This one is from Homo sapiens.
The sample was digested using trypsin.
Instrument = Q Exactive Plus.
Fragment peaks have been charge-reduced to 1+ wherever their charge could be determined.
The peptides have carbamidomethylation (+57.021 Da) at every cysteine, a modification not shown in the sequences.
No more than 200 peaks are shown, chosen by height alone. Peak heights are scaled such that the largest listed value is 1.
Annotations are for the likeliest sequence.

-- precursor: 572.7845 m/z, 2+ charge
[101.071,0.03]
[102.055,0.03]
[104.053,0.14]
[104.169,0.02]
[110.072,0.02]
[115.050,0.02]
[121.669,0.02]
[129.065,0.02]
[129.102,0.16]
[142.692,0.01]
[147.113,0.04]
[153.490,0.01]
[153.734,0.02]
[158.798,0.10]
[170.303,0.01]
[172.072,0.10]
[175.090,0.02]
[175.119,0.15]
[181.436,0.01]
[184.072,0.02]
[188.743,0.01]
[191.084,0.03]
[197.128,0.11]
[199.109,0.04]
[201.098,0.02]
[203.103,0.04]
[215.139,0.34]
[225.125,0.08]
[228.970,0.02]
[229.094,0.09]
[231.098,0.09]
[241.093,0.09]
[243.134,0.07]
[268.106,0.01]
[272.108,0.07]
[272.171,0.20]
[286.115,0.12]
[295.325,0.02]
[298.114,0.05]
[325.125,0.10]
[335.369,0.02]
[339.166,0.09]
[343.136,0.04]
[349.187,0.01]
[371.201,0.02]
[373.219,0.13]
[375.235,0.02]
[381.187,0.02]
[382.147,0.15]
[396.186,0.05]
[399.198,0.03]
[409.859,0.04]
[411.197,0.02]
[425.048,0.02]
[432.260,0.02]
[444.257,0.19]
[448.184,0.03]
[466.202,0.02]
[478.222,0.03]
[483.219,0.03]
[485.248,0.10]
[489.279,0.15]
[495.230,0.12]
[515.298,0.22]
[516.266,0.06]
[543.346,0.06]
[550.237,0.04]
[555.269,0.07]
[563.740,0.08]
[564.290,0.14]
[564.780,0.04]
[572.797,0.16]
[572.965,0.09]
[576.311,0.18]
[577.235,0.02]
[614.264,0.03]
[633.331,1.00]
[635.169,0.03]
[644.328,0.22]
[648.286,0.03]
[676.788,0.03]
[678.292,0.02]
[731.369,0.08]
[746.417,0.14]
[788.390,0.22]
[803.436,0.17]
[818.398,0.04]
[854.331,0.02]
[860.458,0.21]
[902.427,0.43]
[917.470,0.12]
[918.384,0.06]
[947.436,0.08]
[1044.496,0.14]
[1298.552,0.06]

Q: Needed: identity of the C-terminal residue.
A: That is arginine (R).

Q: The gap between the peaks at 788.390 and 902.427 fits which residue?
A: Taking the difference yields 114.037, in agreement with asparagine (N), residue mass 114.043.

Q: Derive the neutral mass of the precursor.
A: 1143.554 Da, i.e. (m/z − 1.00728) × 2.

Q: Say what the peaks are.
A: {"902.427": "y9", "215.139": "a2", "515.298": "y5", "788.390": "y8", "272.171": "y2", "444.257": "y4", "175.119": "y1", "373.219": "y3", "339.166": "b3-H2O", "225.125": "b2-H2O", "731.369": "y7", "243.134": "b2", "396.186": "b4-H2O", "102.055": "a1", "483.219": "b5-H2O"}

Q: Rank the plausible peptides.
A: {"ELNGSEAATPR": 0.99}